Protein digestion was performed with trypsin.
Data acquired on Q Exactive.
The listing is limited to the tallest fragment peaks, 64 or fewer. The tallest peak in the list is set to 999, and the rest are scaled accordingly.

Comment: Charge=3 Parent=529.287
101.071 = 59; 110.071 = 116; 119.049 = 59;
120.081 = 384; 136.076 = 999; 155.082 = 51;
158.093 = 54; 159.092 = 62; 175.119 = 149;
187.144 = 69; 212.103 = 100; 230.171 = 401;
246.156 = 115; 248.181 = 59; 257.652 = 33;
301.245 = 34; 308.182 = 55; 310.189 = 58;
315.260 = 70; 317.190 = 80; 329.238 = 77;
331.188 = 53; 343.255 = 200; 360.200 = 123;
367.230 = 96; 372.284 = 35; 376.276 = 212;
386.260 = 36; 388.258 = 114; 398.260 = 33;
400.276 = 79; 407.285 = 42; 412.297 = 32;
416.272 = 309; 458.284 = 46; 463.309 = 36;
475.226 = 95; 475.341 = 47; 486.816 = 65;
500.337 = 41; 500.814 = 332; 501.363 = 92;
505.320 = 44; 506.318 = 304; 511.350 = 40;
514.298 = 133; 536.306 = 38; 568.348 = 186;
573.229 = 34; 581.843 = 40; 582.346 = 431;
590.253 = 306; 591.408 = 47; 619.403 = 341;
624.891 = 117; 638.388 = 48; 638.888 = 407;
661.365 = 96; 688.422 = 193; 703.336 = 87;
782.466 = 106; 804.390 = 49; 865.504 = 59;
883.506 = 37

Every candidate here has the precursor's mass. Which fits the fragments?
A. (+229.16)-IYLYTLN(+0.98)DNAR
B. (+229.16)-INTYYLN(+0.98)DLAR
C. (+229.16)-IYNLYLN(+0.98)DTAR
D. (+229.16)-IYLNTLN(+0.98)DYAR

Answer: A, (+229.16)-IYLYTLN(+0.98)DNAR.

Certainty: very strong
Marked peaks: immonium Y (136.076) | y1-NH3 (158.093) | y1 (175.119) | cleaved tag (230.171) | y2 (246.156) | a1 (315.260) | b1 (343.255) | y3 (360.200) | y4 (475.226) | b2 (506.318) | y5-NH3 (573.229) | y5 (590.253) | a3 (591.408) | b3 (619.403) | y6 (703.336) | b4 (782.466) | y7 (804.390) | b5-H2O (865.504) | b5 (883.506)